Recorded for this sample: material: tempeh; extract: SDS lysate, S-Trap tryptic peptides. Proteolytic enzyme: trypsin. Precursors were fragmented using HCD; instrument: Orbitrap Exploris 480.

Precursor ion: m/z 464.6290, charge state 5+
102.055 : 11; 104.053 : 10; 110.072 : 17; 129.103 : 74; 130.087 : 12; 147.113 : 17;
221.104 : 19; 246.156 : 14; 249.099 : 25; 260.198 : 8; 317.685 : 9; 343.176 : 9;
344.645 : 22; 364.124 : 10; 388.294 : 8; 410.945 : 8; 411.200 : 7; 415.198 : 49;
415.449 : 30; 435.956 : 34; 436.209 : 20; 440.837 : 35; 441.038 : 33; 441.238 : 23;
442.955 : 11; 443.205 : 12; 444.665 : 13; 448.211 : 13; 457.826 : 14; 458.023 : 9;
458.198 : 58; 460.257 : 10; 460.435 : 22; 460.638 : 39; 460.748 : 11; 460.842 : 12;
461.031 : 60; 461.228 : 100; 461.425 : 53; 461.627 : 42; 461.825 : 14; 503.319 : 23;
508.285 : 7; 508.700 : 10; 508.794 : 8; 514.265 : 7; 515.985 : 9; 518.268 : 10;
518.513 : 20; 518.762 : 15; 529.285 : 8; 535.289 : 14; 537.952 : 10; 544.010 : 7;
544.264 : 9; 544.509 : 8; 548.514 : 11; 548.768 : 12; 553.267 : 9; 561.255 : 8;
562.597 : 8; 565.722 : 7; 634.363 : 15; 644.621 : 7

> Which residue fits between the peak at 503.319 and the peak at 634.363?
Peak-to-peak difference 131.044; matches methionine (M), residue mass 131.040.

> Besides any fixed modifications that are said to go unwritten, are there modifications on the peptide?
Yes, it is modified: cyclisation to pyroglutamate on the N-terminus.

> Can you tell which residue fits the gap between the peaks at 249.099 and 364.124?
The gap comes to 115.025. The residue that fits is aspartate (D), residue mass 115.027.

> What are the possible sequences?
(pyro)-QHDQSHGDQNEKKGIMDKIK
How sure: very high, 99%
Close rivals: none found

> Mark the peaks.
147.113 y(1), 260.198 y(2), 388.294 y(3), 503.319 y(4), 634.363 y(5), 317.685 y(5)++, 535.289 y(14)+++, 249.099 b(2), 364.124 b(3), 444.665 b(8)++, 508.700 b(9)++, 565.722 b(10)++, 562.597 b(15)+++, 644.621 b(17)+++, 129.103 y(1)-H2O, 130.087 y(1)-NH3, 221.104 a(2), 461.031 parent-H2O^5, 461.228 parent-NH3^5, 102.055 imm. E, 104.053 imm. M, 110.072 imm. H, 461.425 parent-NH3^5 M+1, 461.627 parent-NH3^5 M+2, 461.825 parent-NH3^5 M+3